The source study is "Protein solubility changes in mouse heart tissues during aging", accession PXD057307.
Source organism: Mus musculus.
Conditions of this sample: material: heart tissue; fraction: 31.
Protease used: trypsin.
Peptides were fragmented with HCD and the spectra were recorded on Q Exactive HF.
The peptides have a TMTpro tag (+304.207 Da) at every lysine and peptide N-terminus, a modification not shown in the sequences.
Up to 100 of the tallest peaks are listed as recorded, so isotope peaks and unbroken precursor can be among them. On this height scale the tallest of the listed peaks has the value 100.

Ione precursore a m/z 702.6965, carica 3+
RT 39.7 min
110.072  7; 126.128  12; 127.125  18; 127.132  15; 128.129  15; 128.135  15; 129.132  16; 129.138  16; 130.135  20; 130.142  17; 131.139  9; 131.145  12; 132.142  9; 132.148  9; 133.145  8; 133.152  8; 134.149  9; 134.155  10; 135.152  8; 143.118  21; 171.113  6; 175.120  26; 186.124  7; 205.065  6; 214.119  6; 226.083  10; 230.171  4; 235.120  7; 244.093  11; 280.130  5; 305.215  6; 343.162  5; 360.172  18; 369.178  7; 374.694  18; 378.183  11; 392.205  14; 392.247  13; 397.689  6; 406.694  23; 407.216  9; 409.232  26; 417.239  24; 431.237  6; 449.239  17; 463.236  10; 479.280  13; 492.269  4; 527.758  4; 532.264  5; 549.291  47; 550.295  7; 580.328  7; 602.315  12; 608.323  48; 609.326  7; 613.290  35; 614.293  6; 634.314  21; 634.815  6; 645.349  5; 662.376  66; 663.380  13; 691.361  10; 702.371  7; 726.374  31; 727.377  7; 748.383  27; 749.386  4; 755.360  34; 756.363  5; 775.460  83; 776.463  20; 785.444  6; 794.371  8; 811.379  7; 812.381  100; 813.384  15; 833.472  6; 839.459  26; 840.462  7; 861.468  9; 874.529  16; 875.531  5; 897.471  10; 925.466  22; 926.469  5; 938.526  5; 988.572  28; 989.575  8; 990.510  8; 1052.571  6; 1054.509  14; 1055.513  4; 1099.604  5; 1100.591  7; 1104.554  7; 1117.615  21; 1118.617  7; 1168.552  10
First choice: SSEM[Oxidation]GIENVILGM[Oxidation]PHR (99%)
PTMs: oxidation on M4 and oxidation on M13; Explained intensity: 78%; Cleavages seen: 13 of 15; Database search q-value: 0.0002; Stretches of unproven order: G12-M13, P14-H15
Marked peaks:
812.38: b5
775.46: y7-CH4SO
662.38: y6-CH4SO
608.32: b3
549.29: y5-CH4SO
613.29: y5
755.36: b4
726.37: y6
988.57: y9-CH4SO
748.38: b5-CH4SO
175.12: y1
839.46: y7
409.23: y3
925.47: b6
1117.62: y10-CH4SO
130.14: reporter ion
776.46: y7-CH4SO M+1
127.13: reporter ion
130.14: reporter ion
874.53: y8-CH4SO
129.13: reporter ion
129.14: reporter ion
813.38: b5 M+1
128.13: reporter ion
127.13: reporter ion
128.14: reporter ion
392.21: y3-NH3
1054.51: b7
479.28: b2
392.25: b1
663.38: y6-CH4SO M+1
126.13: reporter ion
131.15: reporter ion
691.36: b4-CH4SO
1168.55: b8
897.47: a6
134.16: reporter ion
861.47: b6-CH4SO
134.15: reporter ion
131.14: reporter ion
132.15: reporter ion
132.14: reporter ion
989.58: y9-CH4SO M+1
794.37: b5-H2O
133.15: reporter ion
133.15: reporter ion
135.15: reporter ion
990.51: b7-CH4SO
1118.62: y10-CH4SO M+1
840.46: y7 M+1
110.07: immonium H
727.38: y6 M+1
580.33: a3
550.30: y5-CH4SO M+1
609.33: b3 M+1
1104.55: b8-CH4SO
431.24: internal ILGM[Oxidation]
1052.57: y9
305.22: cleaved tag
614.29: y5 M+1
343.16: internal ENV
875.53: y8-CH4SO M+1
756.36: b4 M+1
926.47: b6 M+1
938.53: y8
492.27: y4-CH4SO
1055.51: b7 M+1
749.39: b5-CH4SO M+1